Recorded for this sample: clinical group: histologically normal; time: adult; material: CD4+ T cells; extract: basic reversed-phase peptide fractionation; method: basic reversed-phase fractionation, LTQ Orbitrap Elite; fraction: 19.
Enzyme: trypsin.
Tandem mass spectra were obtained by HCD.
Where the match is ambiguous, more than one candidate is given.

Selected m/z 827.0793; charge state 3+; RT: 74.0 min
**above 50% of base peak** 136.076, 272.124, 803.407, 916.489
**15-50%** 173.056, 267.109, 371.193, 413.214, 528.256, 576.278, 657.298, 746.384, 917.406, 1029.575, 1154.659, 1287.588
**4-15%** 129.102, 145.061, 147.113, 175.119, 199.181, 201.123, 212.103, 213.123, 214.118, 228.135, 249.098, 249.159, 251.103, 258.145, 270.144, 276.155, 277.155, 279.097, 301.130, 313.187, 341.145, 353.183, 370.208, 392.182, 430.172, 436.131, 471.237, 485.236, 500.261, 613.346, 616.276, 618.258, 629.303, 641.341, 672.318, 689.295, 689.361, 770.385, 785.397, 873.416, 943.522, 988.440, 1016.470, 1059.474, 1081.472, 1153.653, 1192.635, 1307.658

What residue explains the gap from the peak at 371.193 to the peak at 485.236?
The separation is 114.043, consistent with asparagine (N) at residue mass 114.043.

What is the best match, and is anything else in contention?
[+43.0058]-EVVNMKEDALDYLIGGLYHEK (prob. 99%)

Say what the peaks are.
147.113 [y1], 276.155 [y2], 413.214 [y3], 576.278 [y4], 689.361 [y5], 746.384 [y6], 803.407 [y7], 916.489 [y8], 1029.575 [y9], 1192.635 [y10], 1307.658 [y11], 173.056 [b1], 272.124 [b2], 371.193 [b3], 485.236 [b4], 616.276 [b5], 873.416 [b7], 988.440 [b8], 1059.474 [b9], 1287.588 [b11], 129.102 [y1-H2O], 258.145 [y2-H2O], 785.397 [y7-H2O], 353.183 [b3-H2O], 145.061 [a1], 214.118 [int(VN)], 228.135 [int(IGG)], 249.098 [int(HE-H2O)], 249.159 [int(YL-CO)], 251.103 [int(DY-CO)], 267.109 [int(HE)], 277.155 [int(YL)], 279.097 [int(DY)], 301.130 [int(YH)], 313.187 [int(VVN)], 392.182 [int(LDY)], 430.172 [int(YHE)], 471.237 [int(GLYH)], 136.076 [immonium Y]

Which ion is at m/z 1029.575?
m/z 1029.575 is due to y9, that is, the last 9 residues (LIGGLYHEK), charge 1+.

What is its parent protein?
WD repeat-containing protein 89 (WDR89, Q96FK6), residues 265 to 285.

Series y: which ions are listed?
y1, y2, y3, y4, y5, y6, y7, y8, y9, y10 and y11.